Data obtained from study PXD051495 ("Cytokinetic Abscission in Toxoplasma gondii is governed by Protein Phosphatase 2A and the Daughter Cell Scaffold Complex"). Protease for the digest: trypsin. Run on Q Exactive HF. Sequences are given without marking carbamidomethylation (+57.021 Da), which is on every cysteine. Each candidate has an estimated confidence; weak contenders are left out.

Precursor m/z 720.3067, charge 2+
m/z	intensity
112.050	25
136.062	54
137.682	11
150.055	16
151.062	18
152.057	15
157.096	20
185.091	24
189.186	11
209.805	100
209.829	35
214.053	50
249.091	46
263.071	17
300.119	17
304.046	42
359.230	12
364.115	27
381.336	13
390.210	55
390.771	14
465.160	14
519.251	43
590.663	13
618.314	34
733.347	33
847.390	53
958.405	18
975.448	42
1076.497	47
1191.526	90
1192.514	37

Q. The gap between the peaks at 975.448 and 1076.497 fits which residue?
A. Delta = 101.049; match: threonine (T) (residue mass 101.048).

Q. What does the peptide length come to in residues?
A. A total of 13 residues.

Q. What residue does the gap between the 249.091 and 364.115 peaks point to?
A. The spacing comes out at 115.024. That corresponds to aspartate (D), residue mass 115.027.

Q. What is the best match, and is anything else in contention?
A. {"TM(+15.99)DTQNDVESAGR": "confident"}

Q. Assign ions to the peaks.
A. 1191.526 y11 | 390.210 y4 | 847.390 y8 | 1076.497 y10 | 249.091 b2 | 519.251 y5 | 975.448 y9 | 618.314 y6 | 733.347 y7 | 364.115 b3 | 185.091 b2-CH4SO | 300.119 b3-CH4SO | 263.071 internal M(+15.99)D | 465.160 b4

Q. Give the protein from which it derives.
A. Microneme protein MIC5 (MIC5, S8GAQ8), residues 45 to 57.

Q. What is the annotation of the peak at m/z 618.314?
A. m/z 618.314: y6, the last 6 residues (VESAGR), charge 1+.